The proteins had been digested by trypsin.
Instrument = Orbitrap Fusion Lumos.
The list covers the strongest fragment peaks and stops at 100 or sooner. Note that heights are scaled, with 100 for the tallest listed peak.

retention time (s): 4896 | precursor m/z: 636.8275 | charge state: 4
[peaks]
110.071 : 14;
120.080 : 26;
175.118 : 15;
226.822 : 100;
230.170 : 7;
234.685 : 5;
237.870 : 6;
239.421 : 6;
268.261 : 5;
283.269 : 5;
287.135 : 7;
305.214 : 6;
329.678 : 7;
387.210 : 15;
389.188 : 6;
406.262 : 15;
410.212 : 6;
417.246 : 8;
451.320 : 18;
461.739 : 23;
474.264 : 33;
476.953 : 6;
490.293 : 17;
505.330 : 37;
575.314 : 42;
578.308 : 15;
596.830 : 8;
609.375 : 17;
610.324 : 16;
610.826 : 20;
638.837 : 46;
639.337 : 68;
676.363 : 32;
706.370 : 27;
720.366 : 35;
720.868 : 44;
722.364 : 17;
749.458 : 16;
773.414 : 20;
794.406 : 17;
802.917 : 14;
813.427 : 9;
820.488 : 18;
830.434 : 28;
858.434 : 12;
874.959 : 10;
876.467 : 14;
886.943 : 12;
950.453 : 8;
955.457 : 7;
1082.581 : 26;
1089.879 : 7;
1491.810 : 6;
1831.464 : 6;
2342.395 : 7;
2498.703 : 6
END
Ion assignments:
110.071,imm(H)
120.080,imm(F)
175.118,y1
287.135,y2-NH3
305.214,intact tag
329.678,y6-H2O²⁺
387.210,y7²⁺
406.262,b1
417.246,y3
474.264,y4
505.330,b2
575.314,y5
610.324,b8²⁺
610.826,b8²⁺ iso1
638.837,b9²⁺
639.337,b9²⁺ iso1
676.363,y6
720.366,b10²⁺
720.868,b10²⁺ iso1
749.458,b4
773.414,y7
820.488,b5
830.434,y8
1082.581,b7
Leading candidate: [+304.2071]-TVMLAFDHGYFQGPTTGLER - 99%
Bond coverage: 15 of 19; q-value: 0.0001